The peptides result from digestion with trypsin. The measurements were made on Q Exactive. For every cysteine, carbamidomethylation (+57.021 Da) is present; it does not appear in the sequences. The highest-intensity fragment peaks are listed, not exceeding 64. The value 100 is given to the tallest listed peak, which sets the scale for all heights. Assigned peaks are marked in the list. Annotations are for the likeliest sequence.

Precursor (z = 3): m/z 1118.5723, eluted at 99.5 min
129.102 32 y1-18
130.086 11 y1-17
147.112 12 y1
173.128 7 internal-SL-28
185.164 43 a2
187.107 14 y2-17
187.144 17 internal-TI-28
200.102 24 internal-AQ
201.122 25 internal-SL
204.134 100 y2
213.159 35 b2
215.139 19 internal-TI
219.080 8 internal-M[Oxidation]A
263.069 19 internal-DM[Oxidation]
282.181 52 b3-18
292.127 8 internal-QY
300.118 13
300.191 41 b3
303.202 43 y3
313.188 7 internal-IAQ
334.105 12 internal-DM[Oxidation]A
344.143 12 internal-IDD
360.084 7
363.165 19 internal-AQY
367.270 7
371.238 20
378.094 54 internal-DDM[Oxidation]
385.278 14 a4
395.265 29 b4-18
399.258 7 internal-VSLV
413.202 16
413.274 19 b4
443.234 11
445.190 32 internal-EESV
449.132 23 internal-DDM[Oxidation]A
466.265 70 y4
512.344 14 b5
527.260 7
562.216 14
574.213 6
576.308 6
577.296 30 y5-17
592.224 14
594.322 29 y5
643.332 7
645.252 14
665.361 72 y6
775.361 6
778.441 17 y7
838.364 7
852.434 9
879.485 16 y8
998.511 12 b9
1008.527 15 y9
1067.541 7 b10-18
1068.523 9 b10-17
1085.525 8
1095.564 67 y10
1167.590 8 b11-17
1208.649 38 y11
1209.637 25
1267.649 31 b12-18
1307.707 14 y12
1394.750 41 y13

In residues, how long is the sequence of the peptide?
31 residues in total.

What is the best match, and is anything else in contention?
LVSLVNNEESVTIDDM[Oxidation]ALSVISETIAQYVGK
Chance of being right: 99%
Not ruled out: none in contention

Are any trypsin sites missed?
Zero missed sites.

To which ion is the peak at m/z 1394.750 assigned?
The m/z 1394.750 peak is y13, meaning the last 13 residues (SVISETIAQYVGK), charge 1+.

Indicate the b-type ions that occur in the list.
b2, b3, b4, b5 and b9.

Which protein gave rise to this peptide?
Flagellar motor switch protein FliN (HMPREF9195_01569, A0AA87NQ02, Treponema medium), residues 111 to 141.